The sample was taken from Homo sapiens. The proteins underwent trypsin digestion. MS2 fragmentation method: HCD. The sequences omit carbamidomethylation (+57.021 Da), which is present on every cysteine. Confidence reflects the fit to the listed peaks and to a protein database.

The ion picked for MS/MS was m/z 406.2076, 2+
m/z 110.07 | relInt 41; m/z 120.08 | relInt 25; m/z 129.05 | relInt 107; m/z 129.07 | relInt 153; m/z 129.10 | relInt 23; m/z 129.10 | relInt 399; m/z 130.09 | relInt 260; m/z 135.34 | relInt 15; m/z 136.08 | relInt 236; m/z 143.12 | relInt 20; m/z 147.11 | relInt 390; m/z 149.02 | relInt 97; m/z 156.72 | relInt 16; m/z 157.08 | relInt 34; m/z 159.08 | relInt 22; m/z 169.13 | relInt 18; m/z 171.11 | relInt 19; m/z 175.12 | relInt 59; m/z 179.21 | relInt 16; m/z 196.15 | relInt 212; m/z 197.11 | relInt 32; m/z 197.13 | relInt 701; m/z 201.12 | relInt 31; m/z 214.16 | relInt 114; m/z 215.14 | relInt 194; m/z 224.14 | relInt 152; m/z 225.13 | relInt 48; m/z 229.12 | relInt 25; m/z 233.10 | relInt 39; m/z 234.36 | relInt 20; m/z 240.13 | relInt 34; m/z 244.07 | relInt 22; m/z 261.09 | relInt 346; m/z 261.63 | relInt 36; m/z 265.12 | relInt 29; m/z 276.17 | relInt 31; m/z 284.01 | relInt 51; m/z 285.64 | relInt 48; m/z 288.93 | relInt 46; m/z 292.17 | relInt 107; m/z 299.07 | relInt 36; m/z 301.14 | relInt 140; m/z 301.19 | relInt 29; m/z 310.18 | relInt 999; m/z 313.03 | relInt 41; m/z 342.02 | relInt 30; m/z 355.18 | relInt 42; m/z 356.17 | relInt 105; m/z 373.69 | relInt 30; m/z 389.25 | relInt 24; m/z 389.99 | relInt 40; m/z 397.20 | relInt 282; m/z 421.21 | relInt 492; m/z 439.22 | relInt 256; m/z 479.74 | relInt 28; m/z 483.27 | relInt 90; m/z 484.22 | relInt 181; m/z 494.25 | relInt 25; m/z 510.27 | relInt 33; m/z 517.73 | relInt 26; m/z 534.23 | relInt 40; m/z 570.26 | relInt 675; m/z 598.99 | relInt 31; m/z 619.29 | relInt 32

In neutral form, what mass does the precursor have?
810.401 Da [(m/z − 1.00728) × 2].

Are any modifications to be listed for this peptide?
No reportable modification.

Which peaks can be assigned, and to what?
310.18 → y(2)
570.26 → y(4)
421.21 → y(3)-H2O
129.10 → y(1)-H2O
147.11 → y(1)
261.09 → internal ME
397.20 → parent-H2O 2+
130.09 → y(1)-NH3
439.22 → y(3)
136.08 → imm(Y)
484.22 → b(4)-H2O
224.14 → b(2)-H2O
214.16 → a(2)
292.17 → y(2)-H2O
356.17 → b(3)-NH3
225.13 → b(2)-NH3
285.64 → y(4) 2+
355.18 → b(3)-H2O
233.10 → internal ME-CO

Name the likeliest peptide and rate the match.
QIMEYK, probability 95%

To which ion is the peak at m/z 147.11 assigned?
m/z 147.11 represents y(1), namely the last residue (K), charge 1+.

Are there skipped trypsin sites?
The peptide contains none.

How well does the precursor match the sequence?
From the calculated m/z, 406.2046, an error of +7.5 ppm follows.

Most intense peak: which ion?
Ion: y(2). m/z: 310.18. Corresponds to the last 2 residues (YK), charge 1+.